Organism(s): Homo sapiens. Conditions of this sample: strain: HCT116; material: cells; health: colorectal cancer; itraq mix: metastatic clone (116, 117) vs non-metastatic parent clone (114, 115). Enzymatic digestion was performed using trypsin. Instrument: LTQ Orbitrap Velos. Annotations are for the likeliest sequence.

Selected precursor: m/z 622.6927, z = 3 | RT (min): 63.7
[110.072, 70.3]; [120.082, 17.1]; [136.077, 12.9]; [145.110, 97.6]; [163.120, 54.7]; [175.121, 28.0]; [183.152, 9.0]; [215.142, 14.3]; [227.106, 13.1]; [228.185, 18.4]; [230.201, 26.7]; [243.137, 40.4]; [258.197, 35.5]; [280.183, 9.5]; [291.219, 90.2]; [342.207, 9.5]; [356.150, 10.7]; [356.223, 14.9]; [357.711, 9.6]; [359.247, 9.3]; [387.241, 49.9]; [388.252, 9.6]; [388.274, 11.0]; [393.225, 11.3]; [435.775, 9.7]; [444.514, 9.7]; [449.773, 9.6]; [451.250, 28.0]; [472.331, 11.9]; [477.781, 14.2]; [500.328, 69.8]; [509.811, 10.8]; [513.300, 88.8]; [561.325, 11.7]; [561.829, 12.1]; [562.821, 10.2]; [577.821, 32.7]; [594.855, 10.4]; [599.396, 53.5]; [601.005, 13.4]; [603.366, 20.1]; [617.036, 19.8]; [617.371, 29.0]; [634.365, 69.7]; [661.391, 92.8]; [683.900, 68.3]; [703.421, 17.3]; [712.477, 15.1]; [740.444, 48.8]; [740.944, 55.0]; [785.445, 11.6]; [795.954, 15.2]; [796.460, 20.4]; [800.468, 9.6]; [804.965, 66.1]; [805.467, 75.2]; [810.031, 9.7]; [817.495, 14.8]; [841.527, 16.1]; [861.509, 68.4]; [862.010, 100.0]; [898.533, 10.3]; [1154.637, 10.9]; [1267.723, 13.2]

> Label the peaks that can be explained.
- 291.219: y1
- 451.250: y2
- 661.391: y4
- 817.495: y5
- 477.781: y6(2+)
- 513.300: y7(2+)
- 1154.637: y8
- 577.821: y8(2+)
- 1267.723: y9
- 634.365: y9(2+)
- 683.900: y10(2+)
- 740.444: y11(2+)
- 804.965: y12(2+)
- 258.197: b1
- 387.241: b2
- 500.328: b3
- 599.396: b4
- 712.477: b5
- 841.527: b6
- 603.366: b9(2+)
- 800.468: y5-NH3
- 795.954: y12-H2O(2+)
- 594.855: b9-NH3(2+)
- 230.201: a1
- 359.247: a2
- 472.331: a3
- 617.036: parent-NH3(3+)
- 215.142: int EL-CO
- 243.137: int EL
- 342.207: int ELV
- 110.072: Imm-H
- 145.110: tag ion
- 617.371: parent-NH3(3+) M+1
- 740.944: y11(2+) M+1
- 796.460: y12-H2O(2+) M+1
- 805.467: y12(2+) M+1

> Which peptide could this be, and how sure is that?
  [+144.1021]-LELVLEAHRPIC[+57.0215]K[+144.1021] | 0.90

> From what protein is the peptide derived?
Fos-related antigen 1 (FOSL1, P15407), residues 161 to 173.

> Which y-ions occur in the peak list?
y1, y2, y4, y5, y6, y7, y8, y9, y10, y11 and y12.

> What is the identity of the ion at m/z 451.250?
m/z 451.250 is assigned as y2, that is, the last 2 residues (CK), charge 1+.

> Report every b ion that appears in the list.
b1, b2, b3, b4, b5, b6 and b9.